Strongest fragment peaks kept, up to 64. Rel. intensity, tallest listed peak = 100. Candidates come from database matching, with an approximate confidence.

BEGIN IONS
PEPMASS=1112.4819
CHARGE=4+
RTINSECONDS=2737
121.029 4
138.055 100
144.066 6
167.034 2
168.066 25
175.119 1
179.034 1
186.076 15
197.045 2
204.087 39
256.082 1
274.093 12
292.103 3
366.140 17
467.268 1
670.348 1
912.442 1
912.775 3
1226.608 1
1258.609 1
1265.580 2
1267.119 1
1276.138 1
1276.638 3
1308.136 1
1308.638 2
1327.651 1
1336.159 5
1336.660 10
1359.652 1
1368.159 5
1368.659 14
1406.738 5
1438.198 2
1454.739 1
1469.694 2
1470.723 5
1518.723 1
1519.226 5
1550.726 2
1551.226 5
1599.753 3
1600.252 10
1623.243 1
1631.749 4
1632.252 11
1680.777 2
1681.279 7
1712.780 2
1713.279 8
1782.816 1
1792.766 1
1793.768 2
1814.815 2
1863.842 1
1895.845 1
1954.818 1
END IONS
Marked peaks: none
Suggested sequence: unidentified
Precursor neutral mass: 4445.898 Da

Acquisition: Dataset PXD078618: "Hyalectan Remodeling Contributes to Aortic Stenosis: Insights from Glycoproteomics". Taxonomy: Homo sapiens. Recorded for this sample: material: aortic valve leaflet; extract: guanidine HCl extract, glycopeptide enriched (HILIC-Z); multiplexed groups: control valve, noncalcified and calcified regions of diseased valve, pooled reference. Protease: trypsin. Precursors were fragmented using HCD; instrument: Orbitrap Ascend.